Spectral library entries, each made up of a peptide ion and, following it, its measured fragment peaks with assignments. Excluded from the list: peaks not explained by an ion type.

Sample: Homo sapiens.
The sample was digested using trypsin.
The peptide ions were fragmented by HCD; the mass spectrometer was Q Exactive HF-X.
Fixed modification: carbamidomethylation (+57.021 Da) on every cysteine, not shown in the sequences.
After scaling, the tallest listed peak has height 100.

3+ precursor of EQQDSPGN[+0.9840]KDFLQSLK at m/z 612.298
101.071; 47 "imm. Q"
102.055; 40 "a1"
120.081; 35 "imm. F"
129.102; 63 "y1-H2O"
130.086; 37 "y1-NH3"
147.113; 69 "y1"
240.097; 97 "b2-H2O"
270.108; 19 "int. PGN[+0.9840]"
347.225; 27 "y3"
475.285; 30 "y4"
588.365; 21 "y5"
624.336; 100 "y11^2+"
667.854; 69 "y12^2+"
716.374; 24 "y13-H2O^2+"
725.369; 46 "y13^2+"
780.392; 28 "y14-H2O^2+"
780.888; 59 "y14-NH3^2+"
850.457; 23 "y7"
1247.665; 22 "y11"
Confidence: highly likely, 95%

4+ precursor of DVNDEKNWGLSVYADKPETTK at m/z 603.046
129.102; 14 "y1-H2O"
130.086; 3 "y1-NH3"
136.076; 19 "imm. Y"
147.113; 6 "y1"
159.092; 11 "imm. W"
187.108; 100 "a2"
207.114; 2 "int. YA-CO"
215.103; 13 "b2"
230.076; 5 "int. ND"
235.107; 2 "int. YA"
240.134; 5 "int. EK-H2O"
244.129; 2 "int. DK"
248.160; 2 "y2"
258.145; 3 "int. EK"
273.134; 2 "int. NW-CO"
301.130; 2 "int. NW"
349.207; 4 "y3"
350.133; 2 "int. YAD"
352.202; 3 "y6^2+"
359.118; 4 "int. NDE"
445.236; 6 "y8^2+"
486.244; 2 "int. KNWG"
526.767; 20 "y9^2+"
575.303; 17 "y5"
619.817; 13 "y11^2+"
676.356; 5 "y12^2+"
694.345; 3 "y18^3+"
703.396; 8 "y6"
704.869; 10 "y13^2+"
732.359; 9 "y19^3+"
797.911; 5 "y14^2+"
815.354; 3 "b7"
818.424; 10 "y7"
854.930; 3 "y15^2+"
855.432; 4 "y15^2+ isotope"
889.463; 16 "y8"
1052.524; 18 "y9"
1058.453; 2 "b9"
1151.593; 2 "y10"
1238.635; 4 "y11"
Confidence: almost certain, 99%